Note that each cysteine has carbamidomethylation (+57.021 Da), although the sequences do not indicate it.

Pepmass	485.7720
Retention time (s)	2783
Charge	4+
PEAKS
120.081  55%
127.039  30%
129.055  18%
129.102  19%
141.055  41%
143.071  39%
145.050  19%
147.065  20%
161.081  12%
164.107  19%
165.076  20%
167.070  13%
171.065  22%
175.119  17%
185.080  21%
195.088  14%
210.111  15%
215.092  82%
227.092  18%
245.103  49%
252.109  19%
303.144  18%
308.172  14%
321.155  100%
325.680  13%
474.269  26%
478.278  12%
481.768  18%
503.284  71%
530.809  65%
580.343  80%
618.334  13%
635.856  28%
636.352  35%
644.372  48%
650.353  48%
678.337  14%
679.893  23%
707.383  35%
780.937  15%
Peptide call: HNKTTAQVLIRFPMQR
ID confidence: 99%
Lower-ranked matches: none
Mods: none; Elemental formula: C85H142N28O22S; Calculated mass: 1939.0574 Da; Mass error: +0.8 ppm; Share of listed intensity explained: 34%; Organism: Homo sapiens
Fragment ions: {"120.081": "imm F", "175.119": "y1", "252.109": "b2", "474.269": "y7++", "530.809": "y8++", "580.343": "y9++", "635.856": "y10-NH3++", "636.352": "y10-NH3++ isotope", "644.372": "y10++", "678.337": "y5", "679.893": "y11++", "780.937": "y13++"}

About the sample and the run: The sample was sourced from Homo sapiens. Recorded for this sample: strain: MDA-MB-231; material: cell lysate; treatment: IMP-1088 (NMT inhibitor); dose: 100 nM; time: 24 h; medium: low-glucose DMEM with 10% FBS; extract: no SrtA control, biotin peptide enrichment. Proteolysis: trypsin. Instrument and fragmentation method: Q Exactive, HCD.